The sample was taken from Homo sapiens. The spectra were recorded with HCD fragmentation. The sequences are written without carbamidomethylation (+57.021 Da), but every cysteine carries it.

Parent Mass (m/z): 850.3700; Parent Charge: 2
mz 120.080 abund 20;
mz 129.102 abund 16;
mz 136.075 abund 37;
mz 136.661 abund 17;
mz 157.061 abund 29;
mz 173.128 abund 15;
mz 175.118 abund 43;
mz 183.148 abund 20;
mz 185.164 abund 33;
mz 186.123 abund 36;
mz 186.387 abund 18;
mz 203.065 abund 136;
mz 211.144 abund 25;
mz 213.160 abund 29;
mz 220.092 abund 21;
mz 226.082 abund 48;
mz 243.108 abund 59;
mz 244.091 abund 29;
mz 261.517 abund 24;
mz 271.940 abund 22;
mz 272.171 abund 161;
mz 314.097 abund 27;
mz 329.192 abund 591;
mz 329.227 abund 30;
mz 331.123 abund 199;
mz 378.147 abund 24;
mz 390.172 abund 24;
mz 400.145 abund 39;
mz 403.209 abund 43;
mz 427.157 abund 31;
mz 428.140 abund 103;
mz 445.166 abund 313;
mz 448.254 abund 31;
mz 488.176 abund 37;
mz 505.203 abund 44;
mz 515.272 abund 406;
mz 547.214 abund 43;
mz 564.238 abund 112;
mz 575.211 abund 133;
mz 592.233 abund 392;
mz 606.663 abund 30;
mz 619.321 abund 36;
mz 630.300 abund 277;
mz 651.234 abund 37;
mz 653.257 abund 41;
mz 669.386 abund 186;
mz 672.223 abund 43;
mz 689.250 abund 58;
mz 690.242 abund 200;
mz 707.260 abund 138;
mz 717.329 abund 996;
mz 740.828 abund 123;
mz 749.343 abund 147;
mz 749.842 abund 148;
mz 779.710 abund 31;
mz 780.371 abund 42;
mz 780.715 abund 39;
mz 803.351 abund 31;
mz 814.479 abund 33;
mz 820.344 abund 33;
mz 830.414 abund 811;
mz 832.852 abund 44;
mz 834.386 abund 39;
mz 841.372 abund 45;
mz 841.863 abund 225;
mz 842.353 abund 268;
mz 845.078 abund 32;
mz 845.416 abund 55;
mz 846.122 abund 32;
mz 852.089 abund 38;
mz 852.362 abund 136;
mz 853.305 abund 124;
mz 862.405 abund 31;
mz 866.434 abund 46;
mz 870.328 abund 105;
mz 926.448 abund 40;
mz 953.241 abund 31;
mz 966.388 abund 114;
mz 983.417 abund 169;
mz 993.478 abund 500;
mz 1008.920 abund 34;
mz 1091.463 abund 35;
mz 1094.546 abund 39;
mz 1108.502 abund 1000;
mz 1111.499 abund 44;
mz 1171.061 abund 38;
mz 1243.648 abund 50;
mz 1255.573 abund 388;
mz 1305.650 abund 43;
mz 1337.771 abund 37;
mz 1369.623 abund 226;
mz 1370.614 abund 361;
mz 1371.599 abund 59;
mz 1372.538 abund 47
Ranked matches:
  SDQNFDYLSDWGPR (99%)
Mods: none; Formula: C75H102N20O26; Monoisotopic mass: 1698.7274 Da; Precursor mass error: -1.2 ppm; Intensity explained: 76%; Backbone bonds with an ion: 12 of 13; Protein's organism: Homo sapiens; Precursor neutral mass: 1698.725 Da
Explained peaks:
m/z 175.12: y1
m/z 272.17: y2
m/z 329.19: y3
m/z 515.27: y4
m/z 630.30: y5
m/z 717.33: y6
m/z 830.41: y7
m/z 993.48: y8
m/z 1108.50: y9
m/z 1255.57: y10
m/z 1369.62: y11
m/z 749.34: y12++
m/z 203.07: b2
m/z 331.12: b3
m/z 445.17: b4
m/z 592.23: b5
m/z 707.26: b6
m/z 870.33: b7
m/z 983.42: b8
m/z 1091.46: y9-NH3
m/z 740.83: y12-NH3++
m/z 314.10: b3-NH3
m/z 427.16: b4-H2O
m/z 428.14: b4-NH3
m/z 575.21: b5-NH3
m/z 689.25: b6-H2O
m/z 690.24: b6-NH3
m/z 853.31: b7-NH3
m/z 966.39: b8-NH3
m/z 564.24: a5
m/z 841.37: precursor-H2O++
m/z 841.86: precursor-NH3++
m/z 243.11: int QN
m/z 244.09: int DQ
m/z 505.20: int DQNF
m/z 120.08: imm F
m/z 136.08: imm Y
m/z 749.84: y12++ 13C